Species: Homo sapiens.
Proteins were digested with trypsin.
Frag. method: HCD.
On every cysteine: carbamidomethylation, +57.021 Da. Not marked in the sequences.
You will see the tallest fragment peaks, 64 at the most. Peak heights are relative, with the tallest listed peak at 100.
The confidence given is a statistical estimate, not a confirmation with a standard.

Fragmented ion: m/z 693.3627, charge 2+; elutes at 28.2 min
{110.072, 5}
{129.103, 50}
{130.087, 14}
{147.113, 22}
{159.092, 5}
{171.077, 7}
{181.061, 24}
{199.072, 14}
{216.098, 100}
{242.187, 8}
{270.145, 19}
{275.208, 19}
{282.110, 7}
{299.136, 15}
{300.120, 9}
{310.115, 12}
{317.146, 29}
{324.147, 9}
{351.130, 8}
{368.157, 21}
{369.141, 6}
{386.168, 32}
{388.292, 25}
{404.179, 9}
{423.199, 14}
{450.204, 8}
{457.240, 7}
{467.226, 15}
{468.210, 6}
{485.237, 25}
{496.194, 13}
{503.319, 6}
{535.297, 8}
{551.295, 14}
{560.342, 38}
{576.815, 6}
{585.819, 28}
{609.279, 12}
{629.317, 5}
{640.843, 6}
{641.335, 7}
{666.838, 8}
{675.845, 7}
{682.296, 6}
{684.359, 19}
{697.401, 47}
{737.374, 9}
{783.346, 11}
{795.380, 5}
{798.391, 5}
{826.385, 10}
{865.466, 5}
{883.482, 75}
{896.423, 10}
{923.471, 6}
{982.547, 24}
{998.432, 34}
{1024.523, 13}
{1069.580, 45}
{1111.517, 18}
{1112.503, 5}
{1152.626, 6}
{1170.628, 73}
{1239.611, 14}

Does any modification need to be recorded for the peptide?
Nope.

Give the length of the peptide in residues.
It has 12 residues.

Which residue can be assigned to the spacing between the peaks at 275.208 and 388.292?
The residue matching the gap of 113.084 is leucine or isoleucine (L/I), residue mass 113.084.

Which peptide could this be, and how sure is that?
{"SQTSVWHGDIKK": "99%"}

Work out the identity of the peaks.
ion	m/z
imm H	110.072
y1-H2O+	129.103
y1-NH3+	130.087
y1+	147.113
imm W	159.092
b2-NH3+	199.072
b2+	216.098
internal-IK	242.187
y2+	275.208
b3-H2O+	299.136
b3-NH3+	300.120
internal-HGD	310.115
b3+	317.146
internal-WH	324.147
b4-H2O+	386.168
y3+	388.292
b4+	404.179
internal-HGDI	423.199
b5-H2O+	485.237
internal-WHGD	496.194
y4+	503.319
y9++	535.297
y5+	560.342
y10-H2O++	576.815
y10++	585.819
y11-H2O++	640.843
y11-NH3++	641.335
p-H2O++	684.359
y6+	697.401
a7+	798.391
b7+	826.385
y7-H2O+	865.466
y7+	883.482
y8+	982.547
b9+	998.432
y9+	1069.580
b10+	1111.517
y10-H2O+	1152.626
y10+	1170.628
b11+	1239.611

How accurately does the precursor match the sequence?
Taking 693.3622 as the calculated m/z, the error equals +0.7 ppm.

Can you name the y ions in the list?
y1, y2, y3, y4, y5, y6, y7, y8, y9 and y10.

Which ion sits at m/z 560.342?
The identity of the m/z 560.342 peak is y5+: the last 5 residues (GDIKK), charge 1+.